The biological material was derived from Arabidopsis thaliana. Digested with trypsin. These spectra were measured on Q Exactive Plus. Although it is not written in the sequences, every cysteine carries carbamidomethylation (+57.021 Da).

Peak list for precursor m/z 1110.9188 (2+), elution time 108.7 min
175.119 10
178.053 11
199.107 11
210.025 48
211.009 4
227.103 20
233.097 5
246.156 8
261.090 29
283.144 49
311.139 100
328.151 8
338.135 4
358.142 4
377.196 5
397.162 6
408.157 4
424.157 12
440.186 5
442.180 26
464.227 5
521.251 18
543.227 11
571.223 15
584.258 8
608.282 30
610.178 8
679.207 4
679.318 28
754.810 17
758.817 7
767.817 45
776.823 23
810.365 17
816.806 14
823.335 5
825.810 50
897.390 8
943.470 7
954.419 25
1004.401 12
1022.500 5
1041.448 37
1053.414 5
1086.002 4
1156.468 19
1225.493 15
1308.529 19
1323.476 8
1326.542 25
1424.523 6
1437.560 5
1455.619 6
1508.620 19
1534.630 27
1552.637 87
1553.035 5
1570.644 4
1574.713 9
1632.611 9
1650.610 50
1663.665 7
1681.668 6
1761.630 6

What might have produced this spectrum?
FYMEPETS[+79.9663]DSGSMASGSMAR
Probability: 99%

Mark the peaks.
175.119 [y1], 246.156 [y2], 377.196 [y3], 464.227 [y4], 521.251 [y5], 608.282 [y6], 679.318 [y7], 810.365 [y8], 897.390 [y9], 954.419 [y10], 1041.448 [y11], 1156.468 [y12], 1323.476 [y13], 1424.523 [y14], 1650.610 [y16], 825.810 [y16^2], 311.139 [b2], 442.180 [b3], 571.223 [b4], 1225.493 [y13-H3PO4], 1326.542 [y14-H3PO4], 1552.637 [y16-H3PO4], 1632.611 [y16-H2O], 776.823 [y16-H3PO4^2], 816.806 [y16-H2O^2], 1681.668 [y17-H3PO4], 1761.630 [y17-H2O], 283.144 [a2], 543.227 [a4], 199.107 [internal EP-CO], 227.103 [internal EP], 233.097 [internal ME-CO], 261.090 [internal ME], 328.151 [internal PET], 358.142 [internal MEP], 424.157 [internal YME], 610.178 [internal PETS[+79.9663]D]

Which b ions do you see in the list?
b2, b3 and b4.

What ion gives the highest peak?
The peak at m/z 311.139 comes from b2, that is, the first 2 residues (FY), charge 1+.